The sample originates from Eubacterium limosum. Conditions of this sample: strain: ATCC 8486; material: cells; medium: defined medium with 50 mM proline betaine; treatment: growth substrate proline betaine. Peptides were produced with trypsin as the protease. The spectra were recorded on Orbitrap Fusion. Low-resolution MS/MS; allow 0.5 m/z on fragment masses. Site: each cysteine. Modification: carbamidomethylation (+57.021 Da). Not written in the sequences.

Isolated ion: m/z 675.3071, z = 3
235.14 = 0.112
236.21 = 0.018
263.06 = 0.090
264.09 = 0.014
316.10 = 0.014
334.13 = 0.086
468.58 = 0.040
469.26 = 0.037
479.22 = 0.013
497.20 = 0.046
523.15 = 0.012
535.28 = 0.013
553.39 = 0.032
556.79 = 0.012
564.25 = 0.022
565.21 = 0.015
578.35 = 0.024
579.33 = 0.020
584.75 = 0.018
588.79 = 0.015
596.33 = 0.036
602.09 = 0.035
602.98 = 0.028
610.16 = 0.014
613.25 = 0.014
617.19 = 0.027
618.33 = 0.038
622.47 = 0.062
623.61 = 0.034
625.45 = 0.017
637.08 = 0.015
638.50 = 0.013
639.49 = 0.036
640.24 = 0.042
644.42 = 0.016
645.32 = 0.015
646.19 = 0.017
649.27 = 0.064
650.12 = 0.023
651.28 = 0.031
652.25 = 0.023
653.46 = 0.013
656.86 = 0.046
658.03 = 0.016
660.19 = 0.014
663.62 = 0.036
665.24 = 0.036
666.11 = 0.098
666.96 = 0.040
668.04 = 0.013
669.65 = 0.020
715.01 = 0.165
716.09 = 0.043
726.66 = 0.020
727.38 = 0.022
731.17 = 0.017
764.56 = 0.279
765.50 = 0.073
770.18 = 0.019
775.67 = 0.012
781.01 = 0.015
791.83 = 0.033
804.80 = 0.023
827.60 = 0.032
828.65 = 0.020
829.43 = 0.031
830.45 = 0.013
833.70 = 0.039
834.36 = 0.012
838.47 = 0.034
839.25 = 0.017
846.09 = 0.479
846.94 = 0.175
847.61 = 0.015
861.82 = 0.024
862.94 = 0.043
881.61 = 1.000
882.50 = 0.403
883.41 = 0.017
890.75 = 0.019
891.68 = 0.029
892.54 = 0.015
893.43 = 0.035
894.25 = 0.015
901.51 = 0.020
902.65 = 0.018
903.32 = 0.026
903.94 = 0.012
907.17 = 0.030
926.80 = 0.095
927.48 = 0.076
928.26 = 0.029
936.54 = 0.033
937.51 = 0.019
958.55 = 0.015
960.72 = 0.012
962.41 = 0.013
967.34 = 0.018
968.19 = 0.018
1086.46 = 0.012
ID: DFAYVMEELLQEDEHR
Conf.: 90%
Mass error: +0.1 ppm | Share of listed intensity explained: 46% | From protein: Fructose-1,6-bisphosphatase class 3 (fbp, A0AAC9W1U4) | Position in protein: 148-163 | Protein's organism: Eubacterium limosum | Measured neutral mass: 2022.899 Da
Labelled peaks: 235.14 = a2 | 263.06 = b2 | 334.13 = b3 | 497.20 = b4 | 596.33 = b5 | 649.27 = y10 2+ | 715.01 = y11 2+ | 727.38 = b6 | 764.56 = y12 2+ | 846.09 = y13 2+ | 881.61 = y14 2+